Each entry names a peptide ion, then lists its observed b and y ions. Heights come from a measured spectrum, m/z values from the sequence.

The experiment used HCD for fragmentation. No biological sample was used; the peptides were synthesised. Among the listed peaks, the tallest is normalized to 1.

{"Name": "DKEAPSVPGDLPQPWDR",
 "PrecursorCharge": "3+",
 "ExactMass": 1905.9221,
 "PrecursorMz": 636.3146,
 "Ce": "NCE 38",
 "mz_values": [175.12, 244.13, 287.14, 290.15, 373.17, 399.70, 444.21, 456.24, 476.23, 541.26, 542.26, 555.28, 573.28, 590.79, 628.29, 640.33, 701.34, 727.36, 798.39, 881.44, 911.47, 996.46, 1026.50, 1083.52, 1109.55, 1180.57],
 "intensity_values": [0.330, 0.053, 0.072, 0.046, 0.070, 0.048, 0.134, 0.020, 0.084, 0.046, 0.016, 0.016, 0.752, 0.012, 0.068, 0.064, 0.090, 0.154, 1.000, 0.010, 0.144, 0.060, 0.038, 0.092, 0.018, 0.106],
 "ion": ["y1", "b2", "y4^2+", "y2", "b3", "y6^2+", "b4", "y7^2+", "y3", "b5", "y9^2+", "b11^2+", "y4", "y10^2+", "b6", "y11^2+", "y5", "b7", "y6", "b9", "y7", "b10", "y8", "y9", "b11", "y10"]}

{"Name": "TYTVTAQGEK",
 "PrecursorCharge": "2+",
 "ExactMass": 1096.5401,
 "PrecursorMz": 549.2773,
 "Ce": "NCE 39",
 "mz_values": [147.11, 265.12, 276.16, 333.18, 366.17, 461.24, 465.23, 532.27, 633.32, 732.39, 833.44, 996.50],
 "intensity_values": [0.256, 0.566, 0.062, 0.504, 0.144, 0.353, 0.019, 0.435, 1.000, 0.409, 0.960, 0.025],
 "ion": ["y1", "b2", "y2", "y3", "b3", "y4", "b4", "y5", "y6", "y7", "y8", "y9"]}

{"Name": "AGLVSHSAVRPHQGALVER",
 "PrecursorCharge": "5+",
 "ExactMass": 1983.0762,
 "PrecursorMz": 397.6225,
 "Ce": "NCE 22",
 "mz_values": [129.07, 175.12, 202.12, 242.15, 258.66, 304.16, 336.19, 386.72, 403.23, 404.89, 411.73, 447.58, 455.25, 466.58, 473.93, 490.26, 503.78, 516.31, 519.62, 527.96, 548.63, 581.65, 587.35, 606.83, 644.37, 699.37, 710.39, 734.89],
 "intensity_values": [0.062, 0.185, 0.124, 0.047, 0.067, 0.591, 0.048, 0.033, 1.000, 0.045, 0.055, 0.086, 0.032, 0.620, 0.052, 0.638, 0.049, 0.358, 0.175, 0.061, 0.462, 0.304, 0.035, 0.067, 0.115, 0.050, 0.120, 0.240],
 "ion": ["b2", "y1", "y3^2+", "b3", "y4^2+", "y2", "y9^3+", "y7^2+", "y3", "b12^3+", "b9^2+", "b13^3+", "y8^2+", "b14^3+", "y13^3+", "b15^3+", "y9^2+", "y4", "y14^3+", "b16^3+", "y15^3+", "y16^3+", "y5", "b12^2+", "y6", "b14^2+", "y13^2+", "b15^2+"]}

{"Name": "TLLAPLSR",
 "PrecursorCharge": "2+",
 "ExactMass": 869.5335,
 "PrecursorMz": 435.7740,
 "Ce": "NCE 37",
 "mz_values": [175.12, 215.14, 236.65, 262.15, 272.17, 328.22, 375.24, 472.29, 543.32, 656.41, 769.49],
 "intensity_values": [0.247, 0.636, 0.172, 0.072, 0.006, 0.064, 0.089, 0.640, 0.523, 1.000, 0.022],
 "ion": ["y1", "b2", "y4^2+", "y2", "y5^2+", "b3", "y3", "y4", "y5", "y6", "y7"]}

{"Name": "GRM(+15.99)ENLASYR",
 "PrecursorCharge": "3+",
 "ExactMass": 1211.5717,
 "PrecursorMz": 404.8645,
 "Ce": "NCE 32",
 "mz_values": [175.12, 213.11, 214.13, 245.61, 248.63, 302.63, 338.18, 359.17, 361.17, 425.21, 490.21, 496.25, 604.25, 609.34, 717.33, 723.38],
 "intensity_values": [0.630, 0.018, 0.055, 0.018, 0.012, 0.044, 0.147, 0.032, 0.073, 1.000, 0.172, 0.901, 0.478, 0.114, 0.093, 0.019],
 "ion": ["y1", "y3^2+", "b2", "b4^2+", "y4^2+", "b5^2+", "y2", "b6^2+", "b3", "y3", "b4", "y4", "b5", "y5", "b6", "y6"]}

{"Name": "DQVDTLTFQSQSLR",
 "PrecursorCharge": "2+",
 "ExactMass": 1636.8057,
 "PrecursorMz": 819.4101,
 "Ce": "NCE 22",
 "mz_values": [175.12, 244.09, 288.20, 343.16, 375.24, 458.19, 503.29, 559.24, 590.33, 590.82, 648.33, 672.32, 697.87, 718.38, 761.90, 773.37, 865.45, 920.44, 966.50, 1048.49, 1079.58, 1135.53, 1180.63, 1263.59, 1295.66, 1394.73],
 "intensity_values": [0.116, 1.000, 0.080, 0.402, 0.250, 0.198, 0.123, 0.296, 0.438, 0.025, 0.015, 0.285, 0.166, 0.466, 0.019, 0.247, 0.568, 0.083, 0.952, 0.062, 0.285, 0.027, 0.186, 0.017, 0.285, 0.047],
 "ion": ["y1", "b2", "y2", "b3", "y3", "b4", "y4", "b5", "y5", "y10^2+", "y11^2+", "b6", "y12^2+", "y6", "y13^2+", "b7", "y7", "b8", "y8", "b9", "y9", "b10", "y10", "b11", "y11", "y12"]}

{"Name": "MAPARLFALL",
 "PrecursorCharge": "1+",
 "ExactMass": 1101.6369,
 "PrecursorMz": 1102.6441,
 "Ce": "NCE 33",
 "mz_values": [203.08, 300.14, 371.17, 527.28, 640.36, 732.48, 787.43, 858.47, 900.57, 971.55],
 "intensity_values": [0.090, 0.103, 0.112, 1.000, 0.251, 0.161, 0.231, 0.429, 0.496, 0.819],
 "ion": ["b2", "b3", "b4", "b5", "b6", "y6", "b7", "b8", "y8", "b9"]}

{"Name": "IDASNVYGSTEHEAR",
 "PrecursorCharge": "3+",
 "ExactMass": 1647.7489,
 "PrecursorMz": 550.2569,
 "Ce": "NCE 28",
 "mz_values": [175.12, 229.12, 246.16, 300.16, 375.20, 387.19, 415.19, 443.70, 501.23, 512.26, 525.24, 574.77, 631.79, 641.30, 675.31, 702.31, 710.83, 742.35, 768.34, 829.38, 886.40, 1049.46, 1148.53],
 "intensity_values": [0.058, 0.682, 0.082, 0.123, 0.073, 0.026, 0.039, 0.189, 0.055, 0.148, 0.751, 0.214, 0.336, 0.089, 0.500, 0.127, 0.937, 0.093, 1.000, 0.093, 0.411, 0.444, 0.035],
 "ion": ["y1", "b2", "y2", "b3", "y3", "b4", "y7^2+", "y8^2+", "b5", "y4", "y9^2+", "y10^2+", "y11^2+", "y5", "y12^2+", "b13^2+", "y13^2+", "y6", "y14^2+", "y7", "y8", "y9", "y10"]}

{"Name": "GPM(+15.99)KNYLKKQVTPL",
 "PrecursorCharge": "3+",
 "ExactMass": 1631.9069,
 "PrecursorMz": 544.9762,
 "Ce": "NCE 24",
 "mz_values": [132.10, 155.08, 229.15, 302.12, 330.20, 354.16, 407.26, 410.70, 430.21, 463.81, 474.75, 538.80, 602.36, 602.83, 652.36, 666.41, 685.42, 702.89, 707.32, 739.92, 813.52, 820.40, 948.50],
 "intensity_values": [0.009, 0.012, 1.000, 0.009, 0.055, 0.005, 0.013, 0.023, 0.015, 0.008, 0.009, 0.011, 0.013, 0.018, 0.091, 0.022, 0.020, 0.977, 0.011, 0.025, 0.027, 0.017, 0.008],
 "ion": ["y1", "b2", "y2", "b3", "y3", "b6^2+", "y7^2+", "b7^2+", "b4", "y8^2+", "b8^2+", "b9^2+", "y10^2+", "b10^2+", "b11^2+", "y11^2+", "y6", "b12^2+", "b6", "y12^2+", "y7", "b7", "b8"]}

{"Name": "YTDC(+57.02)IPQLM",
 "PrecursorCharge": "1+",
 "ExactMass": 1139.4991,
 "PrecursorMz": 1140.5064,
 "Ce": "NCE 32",
 "mz_values": [150.06, 265.12, 380.15, 391.20, 488.25, 540.18, 653.26, 878.37],
 "intensity_values": [0.048, 0.118, 0.120, 0.063, 1.000, 0.198, 0.076, 0.045],
 "ion": ["y1", "b2", "b3", "y3", "y4", "b4", "b5", "b7"]}

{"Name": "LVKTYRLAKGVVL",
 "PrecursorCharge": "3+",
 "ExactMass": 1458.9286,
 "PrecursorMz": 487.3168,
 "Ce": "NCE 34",
 "mz_values": [132.10, 213.16, 231.17, 341.25, 381.24, 387.26, 428.29, 473.30, 509.82, 515.36, 537.35, 560.35, 565.86, 615.39, 624.40, 664.92, 673.93, 699.48, 761.47, 855.58, 874.55, 945.59, 1018.64, 1073.68, 1119.69, 1130.70],
 "intensity_values": [0.483, 0.430, 0.555, 0.019, 0.023, 0.011, 0.048, 0.031, 0.477, 0.043, 0.143, 0.330, 0.388, 0.429, 1.000, 0.076, 0.348, 0.010, 0.024, 0.009, 0.009, 0.036, 0.128, 0.018, 0.062, 0.031],
 "ion": ["y1", "b2", "y2", "b3", "b6^2+", "y4", "y8^2+", "b8^2+", "y9^2+", "y5", "b9^2+", "y10^2+", "b10^2+", "b11^2+", "y11^2+", "b12^2+", "y12^2+", "y7", "b6", "y8", "b7", "b8", "y9", "b9", "y10", "b10"]}

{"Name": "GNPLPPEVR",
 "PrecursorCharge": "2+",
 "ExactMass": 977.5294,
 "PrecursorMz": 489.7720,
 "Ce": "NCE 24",
 "mz_values": [172.07, 175.12, 250.65, 269.12, 274.19, 299.17, 355.71, 382.21, 403.23, 404.24, 461.26, 479.26, 500.28, 597.34, 705.36, 710.42, 807.47],
 "intensity_values": [0.067, 0.005, 0.001, 0.166, 0.026, 0.332, 0.004, 0.101, 0.004, 0.424, 0.003, 0.003, 0.034, 1.000, 0.001, 0.044, 0.123],
 "ion": ["b2", "y1", "y4^2+", "b3", "y2", "y5^2+", "y6^2+", "b4", "y3", "y7^2+", "y8^2+", "b5", "y4", "y5", "b7", "y6", "y7"]}

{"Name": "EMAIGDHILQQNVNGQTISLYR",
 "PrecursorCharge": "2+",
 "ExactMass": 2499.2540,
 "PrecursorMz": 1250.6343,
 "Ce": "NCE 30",
 "mz_values": [175.12, 261.09, 332.13, 338.18, 451.27, 538.30, 651.38, 752.43, 754.32, 867.40, 937.51, 942.51, 980.49, 1000.02, 1028.53, 1051.55, 1085.07, 1108.55, 1120.59, 1150.62, 1236.60, 1264.66, 1350.65, 1392.72, 1520.78, 1633.87],
 "intensity_values": [0.410, 0.099, 0.311, 0.189, 0.076, 0.590, 0.074, 0.311, 1.000, 0.955, 0.402, 0.301, 0.436, 0.074, 0.078, 0.406, 0.083, 0.427, 0.124, 0.112, 0.089, 0.521, 0.078, 0.559, 0.445, 0.630],
 "ion": ["y1", "b2", "b3", "y2", "y3", "y4", "y5", "y6", "b7", "b8", "y8", "y16^2+", "b9", "y17^2+", "y18^2+", "y9", "y19^2+", "b10", "y20^2+", "y10", "b11", "y11", "b12", "y12", "y13", "y14"]}